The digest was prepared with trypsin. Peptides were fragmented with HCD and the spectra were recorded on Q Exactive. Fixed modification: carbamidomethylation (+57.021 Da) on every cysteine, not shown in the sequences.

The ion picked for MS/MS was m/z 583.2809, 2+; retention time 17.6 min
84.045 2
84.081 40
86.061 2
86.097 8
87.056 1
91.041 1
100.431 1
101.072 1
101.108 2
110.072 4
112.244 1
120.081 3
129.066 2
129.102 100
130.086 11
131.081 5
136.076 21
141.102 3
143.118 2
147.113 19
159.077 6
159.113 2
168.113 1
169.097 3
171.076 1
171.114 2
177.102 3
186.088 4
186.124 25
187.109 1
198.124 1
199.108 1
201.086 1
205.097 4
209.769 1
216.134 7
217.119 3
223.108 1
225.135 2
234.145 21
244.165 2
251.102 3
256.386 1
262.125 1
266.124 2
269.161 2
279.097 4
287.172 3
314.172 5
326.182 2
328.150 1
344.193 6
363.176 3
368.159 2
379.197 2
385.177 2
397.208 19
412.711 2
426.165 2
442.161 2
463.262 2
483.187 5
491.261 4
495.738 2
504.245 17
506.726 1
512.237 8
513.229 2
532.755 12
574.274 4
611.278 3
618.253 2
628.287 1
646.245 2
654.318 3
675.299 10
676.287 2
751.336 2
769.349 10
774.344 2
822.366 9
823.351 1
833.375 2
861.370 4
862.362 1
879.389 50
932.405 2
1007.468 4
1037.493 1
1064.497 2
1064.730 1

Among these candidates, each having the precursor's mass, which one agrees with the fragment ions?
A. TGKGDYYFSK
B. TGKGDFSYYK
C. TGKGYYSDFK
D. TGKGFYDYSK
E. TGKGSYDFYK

Candidate D, TGKGFYDYSK. Looking at matched b and y ions, we get 12 for A, 10 for B, 10 for C, 17 for D and 10 for E.

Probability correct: 0.99
Ions assigned:
* 147.11 = y1+
* 234.15 = y2+
* 397.21 = y3+
* 512.24 = y4+
* 675.30 = y5+
* 822.37 = y6+
* 879.39 = y7+
* 504.25 = y8++
* 1064.50 = y9+
* 532.76 = y9++
* 159.08 = b2+
* 287.17 = b3+
* 344.19 = b4+
* 491.26 = b5+
* 654.32 = b6+
* 769.35 = b7+
* 385.18 = b7++
* 129.10 = y1-H2O+
* 130.09 = y1-NH3+
* 216.13 = y2-H2O+
* 217.12 = y2-NH3+
* 379.20 = y3-H2O+
* 861.37 = y7-H2O+
* 862.36 = y7-NH3+
* 269.16 = b3-H2O+
* 326.18 = b4-H2O+
* 751.34 = b7-H2O+
* 131.08 = a2+
* 574.27 = precursor-H2O++
* 177.10 = int. GF-CO
* 186.12 = int. GK
* 205.10 = int. GF
* 223.11 = int. YS-CO
* 251.10 = int. YS
* 279.10 = int. YD
* 368.16 = int. GFY
* 426.17 = int. FYD
* 442.16 = int. YDY
* 483.19 = int. GFYD
* 84.08 = immonium K-NH3
* 101.11 = immonium K
* 120.08 = immonium F
* 136.08 = immonium Y